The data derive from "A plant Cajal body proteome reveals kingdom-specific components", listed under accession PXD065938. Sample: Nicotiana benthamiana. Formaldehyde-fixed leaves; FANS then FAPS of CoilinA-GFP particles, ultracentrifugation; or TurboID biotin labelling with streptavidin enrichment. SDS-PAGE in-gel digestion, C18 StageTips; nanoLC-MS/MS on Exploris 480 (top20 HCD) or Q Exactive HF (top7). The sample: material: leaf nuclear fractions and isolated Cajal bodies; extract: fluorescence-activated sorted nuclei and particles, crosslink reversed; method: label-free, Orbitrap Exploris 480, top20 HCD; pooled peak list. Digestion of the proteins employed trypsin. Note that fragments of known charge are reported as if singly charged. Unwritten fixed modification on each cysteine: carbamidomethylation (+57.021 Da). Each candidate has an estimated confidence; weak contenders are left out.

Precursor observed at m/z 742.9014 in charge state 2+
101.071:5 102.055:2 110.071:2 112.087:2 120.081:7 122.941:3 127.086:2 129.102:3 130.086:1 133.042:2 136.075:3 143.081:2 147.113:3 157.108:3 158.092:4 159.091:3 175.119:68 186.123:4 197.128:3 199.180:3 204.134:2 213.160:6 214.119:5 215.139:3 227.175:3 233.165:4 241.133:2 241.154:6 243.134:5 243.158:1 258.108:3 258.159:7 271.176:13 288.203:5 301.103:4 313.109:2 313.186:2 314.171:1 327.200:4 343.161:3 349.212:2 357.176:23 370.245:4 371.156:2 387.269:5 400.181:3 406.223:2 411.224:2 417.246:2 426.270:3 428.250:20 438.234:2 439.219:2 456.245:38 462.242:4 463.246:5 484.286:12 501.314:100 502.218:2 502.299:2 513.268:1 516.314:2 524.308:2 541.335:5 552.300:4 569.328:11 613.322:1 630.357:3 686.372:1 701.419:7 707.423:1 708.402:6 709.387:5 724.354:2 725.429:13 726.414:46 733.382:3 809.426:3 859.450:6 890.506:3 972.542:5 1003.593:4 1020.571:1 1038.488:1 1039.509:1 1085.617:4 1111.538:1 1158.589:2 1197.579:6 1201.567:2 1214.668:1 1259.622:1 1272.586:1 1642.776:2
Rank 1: AAQELLDEVVNVGK
Probability correct: 90%
Mods: none
Molecular formula: C64H109N17O23
Theoretical neutral mass: 1483.7882 Da
Intensity explained: 16%
Bonds covered: 9 of 13
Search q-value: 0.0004
Neutral mass: 1483.788 Da
Peak annotations: y7-H2O (726.414), y8 (859.450), y9 (972.542), imm(Q) (101.071), y2-H2O (186.123), y10 (1085.617), y1 (147.113), y1-H2O (129.102), b4 (400.181), y2 (204.134), y4 (417.246), b2 (143.081), imm(E) (102.055), b7-NH3 (724.354), y5 (516.314), b5 (513.268), y1-NH3 (130.086), y11 (1214.668)